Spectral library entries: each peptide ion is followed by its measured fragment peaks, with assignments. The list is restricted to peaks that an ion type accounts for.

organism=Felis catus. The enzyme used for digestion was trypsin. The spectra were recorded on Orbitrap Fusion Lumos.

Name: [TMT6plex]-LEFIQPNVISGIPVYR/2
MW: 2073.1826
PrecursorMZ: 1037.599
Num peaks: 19
175.119 28 y1
197.128 27 int. PV
212.102 18 int. PN
230.170 95 intact tag
315.260 30 a1
338.184 17 y2
343.254 47 b1
444.303 36 a2
472.297 84 b2
517.275 28 y4-NH3
534.302 27 y4
591.371 29 a3
619.365 100 b3
732.450 75 b4
791.443 21 y7
860.510 90 b5
1214.684 90 y11
1342.749 34 y12
1343.748 55 y12+i
Reliability: confident

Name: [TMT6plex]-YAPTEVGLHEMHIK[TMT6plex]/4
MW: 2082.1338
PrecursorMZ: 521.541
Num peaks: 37
102.055 11 imm(E)
110.071 22 imm(H)
136.075 6 imm(Y)
230.170 21 intact tag
267.109 8 int. HE
308.171 7 int. GLH
313.713 7 y3^2
341.858 12 y6^3
365.239 5 a1
376.276 57 y1
379.553 5 y7^3
393.233 24 b1
436.275 7 a2
437.214 8 int. GLHE
443.754 5 y5^2
464.270 100 b2
489.360 37 y2
503.281 7 y6-H2O^2
512.284 34 y6^2
568.826 5 y7^2
597.336 41 y8^2
626.419 18 y3
644.360 16 b4-H2O
646.870 24 y9^2
662.371 19 b4
663.847 8 b10^2
702.386 13 y10-H2O^2
711.392 9 y10^2
757.458 26 y4
761.914 5 y11^2
763.416 9 a5
773.404 12 b5-H2O
791.412 36 b5
886.498 20 y5
947.501 7 b7
1023.556 4 y6
1060.582 4 b8
Reliability: confident

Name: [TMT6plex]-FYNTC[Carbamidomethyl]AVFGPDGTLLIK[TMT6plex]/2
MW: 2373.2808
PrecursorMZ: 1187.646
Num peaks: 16
230.170 96 intact tag
376.276 85 y1
377.237 50 b1
489.358 61 y2
540.301 34 b2
602.444 58 y3
654.342 38 b3
873.598 42 y6
915.428 52 b5
986.460 100 b6
1085.528 100 b7
1085.663 46 y8
1142.699 42 y9
1232.593 42 b8
1289.613 65 b9
1289.769 40 y10
Reliability: confident

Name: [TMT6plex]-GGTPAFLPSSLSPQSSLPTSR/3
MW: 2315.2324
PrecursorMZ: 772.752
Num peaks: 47
120.080 22 imm(F)
157.097 5 int. PS-CO
167.081 5 int. PS-H2O
175.118 5 y1
185.092 6 int. PS
226.118 8 int. PQ
230.170 7 intact tag
254.113 13 int. PSS-H2O
270.144 3 int. TPA
272.124 6 int. PSS
288.155 3 int. SSL
295.140 2 int. SPQ-H2O
313.150 5 int. SPQ
344.212 2 b2
385.208 2 int. LPSS
400.182 3 int. SPQS
417.265 6 a3
443.225 5 y4-NH3
445.260 20 b3
460.251 23 y4
472.239 4 int. PSSLS
486.758 6 y9^2
573.334 7 y5
585.356 9 a5
613.350 62 b5
660.366 6 y6
713.370 2 y14-H2O^2
732.424 26 a6
747.399 20 y7
760.418 100 b6
845.507 12 a7
858.430 3 y8-NH3
873.502 73 b7
875.455 7 y8
954.497 4 y9-H2O
955.484 2 y9-NH3
972.509 73 y9
1059.541 35 y10
1126.609 4 b10-H2O
1144.614 3 b10
1172.625 9 y11
1257.704 2 b11
1259.658 6 y12
1344.734 4 b12
1346.687 8 y13
1425.729 3 y14-H2O
1443.741 24 y14
Reliability: confident

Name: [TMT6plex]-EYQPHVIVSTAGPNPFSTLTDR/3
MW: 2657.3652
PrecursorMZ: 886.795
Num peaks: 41
110.071 4 imm(H)
175.118 10 y1
207.123 14 int. PH-CO
212.102 3 int. PN
230.170 6 intact tag
235.118 4 int. PH
269.123 2 int. GPN
290.145 2 y2
334.186 2 int. PHV
359.212 5 b1
420.216 8 y7^2
442.727 100 b5^2
492.261 49 b6^2
504.274 2 y4
522.276 9 b2
548.803 25 b7^2
598.337 10 b8^2
605.322 3 y5
622.340 5 a3
632.846 4 b9-H2O^2
650.334 57 b3
683.369 2 b10-H2O^2
692.358 3 y6
747.388 4 b4
839.427 4 y7
856.448 3 a5
884.446 13 b5
919.451 2 y8-NH3
936.477 18 y8
955.524 1 a6
983.517 5 b6
1050.521 2 y9
1096.601 3 b7
1130.552 2 y10-NH3
1147.569 16 y10
1204.594 22 y11
1275.630 9 y12
1376.678 7 y13
1463.711 16 y14
1562.780 6 y15
1675.863 4 y16
Reliability: confident